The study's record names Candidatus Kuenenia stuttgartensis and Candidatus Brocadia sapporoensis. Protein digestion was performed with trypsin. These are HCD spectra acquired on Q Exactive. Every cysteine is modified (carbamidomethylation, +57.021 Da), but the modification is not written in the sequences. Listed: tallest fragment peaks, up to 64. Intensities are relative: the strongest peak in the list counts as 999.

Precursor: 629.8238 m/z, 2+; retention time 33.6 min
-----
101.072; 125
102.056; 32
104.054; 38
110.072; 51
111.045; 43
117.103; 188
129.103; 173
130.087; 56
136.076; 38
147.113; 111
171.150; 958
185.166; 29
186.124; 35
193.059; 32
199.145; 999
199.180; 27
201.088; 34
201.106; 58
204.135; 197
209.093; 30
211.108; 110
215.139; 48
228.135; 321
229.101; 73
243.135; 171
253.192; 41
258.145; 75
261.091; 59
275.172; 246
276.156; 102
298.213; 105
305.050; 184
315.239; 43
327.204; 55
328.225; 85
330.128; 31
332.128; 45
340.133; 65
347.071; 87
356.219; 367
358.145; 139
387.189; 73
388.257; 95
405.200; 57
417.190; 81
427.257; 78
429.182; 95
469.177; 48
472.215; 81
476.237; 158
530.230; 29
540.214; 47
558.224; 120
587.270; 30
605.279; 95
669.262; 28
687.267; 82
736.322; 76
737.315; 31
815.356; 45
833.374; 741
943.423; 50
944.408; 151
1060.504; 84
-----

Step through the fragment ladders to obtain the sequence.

For precursor m/z 629.8238 and charge 2+: neutral mass 1257.633 Da.

The y-ion series, read from the C-terminus, with a start of 19.018 (water plus a proton):
y1 147.113: +128.095 = K
y2 276.156: +129.043 = E
y3 405.200: +129.044 = E
y4 476.237: +71.037 = A
y5 605.279: +129.042 = E
y6 736.322: +131.043 = M
y7 833.374: +97.052 = P
y9 1060.504: +227.130 = a gap (could be A + R, or L/I + N, or Q + V, in either order)
End of the y ladder to MH+: 198.14 = a gap consistent with V + V

We read the b series from the N-terminus, starting from a proton (1.007):
b2 199.145: +198.138 = a gap consistent with V + V
b3 298.213: +99.068 = V

Joining the ladders at b 298.213 and y 833.374: 128.06 = Q

Together the steps give <198.138>VQPMEAEEK, with each open stretch written as its mass.

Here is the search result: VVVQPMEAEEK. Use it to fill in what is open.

198.138 Da is VV, whose residues add up to 198.137.
The whole peptide comes to 1257.627 Da, against 1257.633 measured.

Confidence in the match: 99%
Peak assignments: 101.07 is Q immonium | 102.06 is E immonium | 104.05 is M immonium | 129.10 is y1-H2O | 130.09 is y1-NH3 | 147.11 is y1 | 171.15 is a2 | 199.15 is b2 | 201.09 is int EA | 201.11 is int PM-CO | 228.14 is int VQ | 229.10 is int PM | 258.15 is y2-H2O | 261.09 is int ME | 276.16 is y2 | 298.21 is b3 | 327.20 is int VVQ | 330.13 is int EAE | 332.13 is int MEA | 340.13 is int PME-H2O | 358.15 is int PME | 387.19 is y3-H2O | 405.20 is y3 | 417.19 is y7^2 | 429.18 is int PMEA | 472.22 is y8-H2O^2 | 476.24 is y4 | 558.22 is int PMEAE | 587.27 is y5-H2O | 605.28 is y5 | 687.27 is int PMEAEE | 736.32 is y6 | 815.36 is y7-H2O | 833.37 is y7 | 943.42 is y8-H2O | 944.41 is y8-NH3 | 1060.50 is y9